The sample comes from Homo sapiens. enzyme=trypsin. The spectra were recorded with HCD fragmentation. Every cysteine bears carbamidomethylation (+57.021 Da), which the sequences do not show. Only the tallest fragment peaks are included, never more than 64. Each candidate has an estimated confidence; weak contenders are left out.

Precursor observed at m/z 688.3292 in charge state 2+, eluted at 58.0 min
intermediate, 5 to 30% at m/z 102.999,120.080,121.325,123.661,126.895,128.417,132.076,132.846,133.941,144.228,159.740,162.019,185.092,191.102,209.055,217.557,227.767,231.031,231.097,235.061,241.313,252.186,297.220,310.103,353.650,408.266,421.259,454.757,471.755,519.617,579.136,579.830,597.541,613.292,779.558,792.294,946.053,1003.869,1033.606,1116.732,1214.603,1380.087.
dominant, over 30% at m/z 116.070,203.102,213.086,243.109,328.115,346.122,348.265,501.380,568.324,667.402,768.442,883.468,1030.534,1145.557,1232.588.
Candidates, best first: {"(ac)-TSDFDTVFFVR": "near certain"}
Intensity explained: 55%
Backbone bonds with an ion: 8 of 10
From protein: Myosin-binding protein C, fast-type (MYBPC2, Q14324)
Position in protein: 890-900
Observed mass: 1374.644 Da
Residues whose order the peaks leave open: F9-R11
What each peak is: 116.070: a1, 120.080: immonium F, 203.102: a2, 213.086: b2-H2O, 231.097: b2, 328.115: b3-H2O, 346.122: b3, 421.259: y3, 568.324: y4, 667.402: y5, 768.442: y6, 883.468: y7, 1030.534: y8, 1145.557: y9, 1214.603: y10-H2O, 1232.588: y10